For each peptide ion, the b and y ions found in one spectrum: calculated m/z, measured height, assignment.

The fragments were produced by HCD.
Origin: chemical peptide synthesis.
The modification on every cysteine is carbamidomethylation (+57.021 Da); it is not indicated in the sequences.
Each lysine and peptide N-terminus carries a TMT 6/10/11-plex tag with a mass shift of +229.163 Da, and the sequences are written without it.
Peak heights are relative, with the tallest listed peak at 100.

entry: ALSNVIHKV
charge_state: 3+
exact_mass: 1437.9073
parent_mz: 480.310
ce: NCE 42
peak_mz: [827.519, 725.487, 714.435, 615.366, 612.403, 501.323, 475.344, 414.291, 363.247, 306.705, 301.207]
h: [5, 6, 27, 100, 36, 30, 51, 22, 1, 14, 18]
assignment: ["b6", "y4", "b5", "b4", "y3", "b3", "y2", "b2", "y4^2", "y3^2", "b1"]

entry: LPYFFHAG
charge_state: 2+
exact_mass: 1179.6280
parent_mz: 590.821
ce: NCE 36
peak_mz: [897.507, 838.388, 750.439, 603.370, 578.272, 553.305, 517.787, 440.307, 431.204, 343.254, 284.135, 147.076]
h: [84, 4, 100, 50, 1, 4, 14, 3, 5, 69, 40, 1]
assignment: ["b5", "y7", "b4", "b3", "y5", "b7^2", "b6^2", "b2", "y4", "b1", "y3", "y2"]

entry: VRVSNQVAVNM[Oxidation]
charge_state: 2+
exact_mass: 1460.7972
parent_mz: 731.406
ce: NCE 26
peak_mz: [1296.759, 1182.716, 1133.573, 1083.647, 1012.610, 913.542, 785.483, 671.440, 648.883, 591.861, 584.408, 549.270, 542.327, 506.809, 457.274, 450.202, 379.165, 329.239, 280.096, 166.053]
h: [17, 88, 3, 56, 41, 11, 6, 3, 100, 92, 3, 4, 66, 25, 8, 14, 16, 2, 66, 20]
assignment: ["b10", "b9", "y10", "b8", "b7", "b6", "b5", "b4", "b10^2", "b9^2", "b3", "y5", "b8^2", "b7^2", "b6^2", "y4", "y3", "b1", "y2", "y1"]